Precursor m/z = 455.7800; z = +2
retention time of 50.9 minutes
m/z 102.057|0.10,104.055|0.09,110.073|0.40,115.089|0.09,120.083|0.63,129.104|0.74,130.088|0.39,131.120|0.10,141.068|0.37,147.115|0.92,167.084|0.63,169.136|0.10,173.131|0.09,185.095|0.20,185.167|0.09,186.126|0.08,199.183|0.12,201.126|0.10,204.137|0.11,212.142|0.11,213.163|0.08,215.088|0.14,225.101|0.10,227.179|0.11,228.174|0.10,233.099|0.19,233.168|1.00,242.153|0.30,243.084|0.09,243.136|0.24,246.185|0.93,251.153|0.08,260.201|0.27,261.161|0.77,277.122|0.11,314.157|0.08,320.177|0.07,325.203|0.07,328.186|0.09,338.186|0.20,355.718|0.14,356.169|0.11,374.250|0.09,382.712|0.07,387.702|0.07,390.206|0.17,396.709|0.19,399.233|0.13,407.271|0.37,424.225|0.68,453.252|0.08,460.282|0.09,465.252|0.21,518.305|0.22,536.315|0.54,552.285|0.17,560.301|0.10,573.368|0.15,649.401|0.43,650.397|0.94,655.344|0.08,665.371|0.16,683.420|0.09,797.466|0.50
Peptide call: IFLIYGGK
Probability correct: 0.99
Lower-ranked matches: nothing close
Chemical formula: C46H71N9O10 | Theoretical neutral mass: 909.5324 Da | Bonds covered: 7 of 7 | Protein match: D-alanine--D-alanine ligase (ddl, A0A5F0MGW6) | Organism: Carnobacterium divergens | Measured neutral mass: 909.545 Da | Order taken from the database: none
Marked peaks: 120.083 -> F immonium; 129.104 -> y1-H2O; 130.088 -> y1-NH3; 147.115 -> y1; 186.126 -> y2-H2O; 204.137 -> y2; 233.168 -> a2; 261.161 -> b2; 374.250 -> b3; 399.233 -> y7 2+; 424.225 -> y4; 650.397 -> b5; 797.466 -> y7

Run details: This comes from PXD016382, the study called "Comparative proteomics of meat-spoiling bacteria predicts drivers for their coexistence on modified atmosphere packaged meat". Sample conditions: material: bacterial cells; medium: meat simulation medium; time: exponential growth phase. Cleaved with trypsin. Instrument: Q Exactive HF-X (fragmentation by HCD).